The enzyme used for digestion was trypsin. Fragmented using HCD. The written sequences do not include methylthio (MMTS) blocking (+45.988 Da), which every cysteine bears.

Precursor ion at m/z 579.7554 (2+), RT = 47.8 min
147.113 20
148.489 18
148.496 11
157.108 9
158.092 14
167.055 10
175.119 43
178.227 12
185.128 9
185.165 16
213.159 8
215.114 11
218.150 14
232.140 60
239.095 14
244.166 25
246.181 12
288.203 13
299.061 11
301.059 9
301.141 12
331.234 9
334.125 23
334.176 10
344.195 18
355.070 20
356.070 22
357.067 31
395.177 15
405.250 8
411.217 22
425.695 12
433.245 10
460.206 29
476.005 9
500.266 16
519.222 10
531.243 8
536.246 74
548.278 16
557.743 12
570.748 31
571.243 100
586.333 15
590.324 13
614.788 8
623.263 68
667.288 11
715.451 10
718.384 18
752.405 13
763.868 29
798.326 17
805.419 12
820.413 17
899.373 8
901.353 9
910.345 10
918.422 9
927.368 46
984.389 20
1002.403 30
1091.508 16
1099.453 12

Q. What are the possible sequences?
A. RTYDMMEGR, 0.99

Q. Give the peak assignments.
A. 157.108 = y_1-H2O | 158.092 = y_1-NH3 | 175.119 = y_1 | 215.114 = y_2-NH3 | 232.140 = y_2 | 519.222 = b_4-NH3 | 536.246 = b_4 | 570.748 = p-H2O^2+ | 571.243 = p-NH3^2+ | 623.263 = y_5 | 667.288 = b_5 | 798.326 = b_6 | 899.373 = a_7 | 901.353 = y_7 | 910.345 = b_7-NH3 | 927.368 = b_7 | 984.389 = b_8 | 1002.403 = y_8

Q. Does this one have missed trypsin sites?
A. 1 missed: after R1.

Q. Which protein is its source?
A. Nuclear receptor corepressor 2 (Ncor2, Q9WU42), residues 1278 to 1286.

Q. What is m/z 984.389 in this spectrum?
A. m/z 984.389 represents b_8, namely the first 8 residues (RTYDMMEG), charge 1+.

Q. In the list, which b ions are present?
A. b4, b5, b6, b7 and b8.